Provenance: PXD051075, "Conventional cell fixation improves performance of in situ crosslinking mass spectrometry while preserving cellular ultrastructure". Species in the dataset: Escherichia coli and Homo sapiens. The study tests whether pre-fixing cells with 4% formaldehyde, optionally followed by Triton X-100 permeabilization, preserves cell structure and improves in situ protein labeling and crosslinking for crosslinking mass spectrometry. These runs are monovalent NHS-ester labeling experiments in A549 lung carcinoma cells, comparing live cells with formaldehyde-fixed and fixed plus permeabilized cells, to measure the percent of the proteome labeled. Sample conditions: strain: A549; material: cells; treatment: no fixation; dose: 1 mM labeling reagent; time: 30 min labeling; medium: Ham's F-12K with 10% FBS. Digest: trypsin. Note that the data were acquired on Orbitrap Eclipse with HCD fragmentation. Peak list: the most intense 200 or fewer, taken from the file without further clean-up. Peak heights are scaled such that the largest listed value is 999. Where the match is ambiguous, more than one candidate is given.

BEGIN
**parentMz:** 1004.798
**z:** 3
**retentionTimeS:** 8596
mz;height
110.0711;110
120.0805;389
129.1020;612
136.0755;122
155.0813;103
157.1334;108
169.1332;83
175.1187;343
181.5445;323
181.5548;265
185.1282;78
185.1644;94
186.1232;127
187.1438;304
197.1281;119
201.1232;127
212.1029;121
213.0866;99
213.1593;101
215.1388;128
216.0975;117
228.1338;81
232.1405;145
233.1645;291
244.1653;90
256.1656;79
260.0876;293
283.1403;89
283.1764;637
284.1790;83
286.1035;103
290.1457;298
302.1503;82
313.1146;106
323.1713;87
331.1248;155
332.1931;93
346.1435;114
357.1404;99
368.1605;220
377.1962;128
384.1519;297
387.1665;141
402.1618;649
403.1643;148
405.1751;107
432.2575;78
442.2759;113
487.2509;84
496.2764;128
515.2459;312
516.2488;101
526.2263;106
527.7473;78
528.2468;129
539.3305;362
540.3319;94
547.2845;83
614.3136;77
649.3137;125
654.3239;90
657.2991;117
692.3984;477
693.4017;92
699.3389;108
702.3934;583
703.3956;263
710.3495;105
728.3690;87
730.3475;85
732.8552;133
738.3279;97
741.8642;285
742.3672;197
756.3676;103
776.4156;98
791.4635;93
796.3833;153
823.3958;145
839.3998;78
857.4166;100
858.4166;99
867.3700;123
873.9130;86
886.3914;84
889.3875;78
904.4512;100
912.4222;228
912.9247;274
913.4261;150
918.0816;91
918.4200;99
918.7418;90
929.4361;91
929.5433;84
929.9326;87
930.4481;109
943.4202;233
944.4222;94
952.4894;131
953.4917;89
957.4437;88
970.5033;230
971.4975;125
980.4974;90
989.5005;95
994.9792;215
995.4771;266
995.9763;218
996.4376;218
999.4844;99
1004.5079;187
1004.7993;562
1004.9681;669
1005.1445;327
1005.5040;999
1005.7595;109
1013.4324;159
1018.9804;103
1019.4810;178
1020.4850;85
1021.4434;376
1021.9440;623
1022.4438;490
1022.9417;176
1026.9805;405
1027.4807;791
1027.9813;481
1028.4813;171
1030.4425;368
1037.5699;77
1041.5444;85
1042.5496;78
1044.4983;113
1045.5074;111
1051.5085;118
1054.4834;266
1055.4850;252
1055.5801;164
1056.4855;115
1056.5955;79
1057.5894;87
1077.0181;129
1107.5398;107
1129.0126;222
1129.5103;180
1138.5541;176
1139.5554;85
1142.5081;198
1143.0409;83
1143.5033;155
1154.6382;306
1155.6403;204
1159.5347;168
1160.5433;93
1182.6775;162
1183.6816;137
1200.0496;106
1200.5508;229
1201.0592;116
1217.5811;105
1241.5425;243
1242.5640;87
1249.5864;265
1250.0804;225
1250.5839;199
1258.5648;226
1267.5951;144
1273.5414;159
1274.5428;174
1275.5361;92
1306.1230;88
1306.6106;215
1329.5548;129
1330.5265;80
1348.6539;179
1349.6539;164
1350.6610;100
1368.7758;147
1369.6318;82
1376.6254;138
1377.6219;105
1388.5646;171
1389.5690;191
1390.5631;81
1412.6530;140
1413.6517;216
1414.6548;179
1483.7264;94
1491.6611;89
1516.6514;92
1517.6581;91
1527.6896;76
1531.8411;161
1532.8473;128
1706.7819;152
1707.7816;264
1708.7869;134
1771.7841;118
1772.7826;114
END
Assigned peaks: nothing assigned
Top hit: no reliable match
Observed mass: 3011.372 Da